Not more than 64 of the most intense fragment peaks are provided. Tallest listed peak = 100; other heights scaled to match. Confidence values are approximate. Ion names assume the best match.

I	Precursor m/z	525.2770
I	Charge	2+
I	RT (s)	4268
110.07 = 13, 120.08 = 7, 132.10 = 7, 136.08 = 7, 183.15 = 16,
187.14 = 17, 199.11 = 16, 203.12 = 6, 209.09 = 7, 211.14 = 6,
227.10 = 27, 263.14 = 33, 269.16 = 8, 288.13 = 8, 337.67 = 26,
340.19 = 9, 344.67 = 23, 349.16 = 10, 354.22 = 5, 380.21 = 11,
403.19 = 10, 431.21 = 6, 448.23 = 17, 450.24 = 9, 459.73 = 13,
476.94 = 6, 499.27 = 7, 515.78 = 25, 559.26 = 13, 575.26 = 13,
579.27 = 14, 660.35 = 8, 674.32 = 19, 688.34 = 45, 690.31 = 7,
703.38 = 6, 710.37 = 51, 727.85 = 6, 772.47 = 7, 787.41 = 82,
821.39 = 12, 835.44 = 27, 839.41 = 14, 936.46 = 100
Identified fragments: {"132.10": "y1 +L", "263.14": "y2 +M", "499.27": "y4 +HV", "710.37": "y6 +PN", "839.41": "y7 +E", "936.46": "y8 +P", "211.14": "b2 +LP", "340.19": "b3 +E", "688.34": "b6 +PNH", "344.67": "b6 2+", "787.41": "b7 +V", "459.73": "b8 2+ +M", "821.39": "y7-H2O", "183.15": "a2", "199.11": "PE-CO internal", "209.09": "PE-H2O internal", "227.10": "PE internal", "349.16": "PNH internal", "448.23": "PNHV internal", "575.26": "PEPNH internal", "579.27": "PNHVM internal", "674.32": "PEPNHV internal", "110.07": "immonium H"}
Ranked matches:
* LPEPNHVML (very high, 99%)
Mods: none; Precursor mass error: +1.8 ppm; Bonds covered: 7 of 8

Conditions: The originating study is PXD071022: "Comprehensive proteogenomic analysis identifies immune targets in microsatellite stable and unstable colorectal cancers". The sample was sourced from Homo sapiens. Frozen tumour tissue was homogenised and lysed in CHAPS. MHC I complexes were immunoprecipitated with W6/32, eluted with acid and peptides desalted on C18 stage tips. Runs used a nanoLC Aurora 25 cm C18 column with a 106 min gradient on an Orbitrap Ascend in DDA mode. Conditions of this sample: material: primary tumor tissue (rectum); clinical group: rectum adenocarcinoma; extract: HLA class I peptides (W6/32 immunoprecipitation). The peptides under study were measured in the absence of a protease digestion step. MS instrument: Orbitrap Ascend.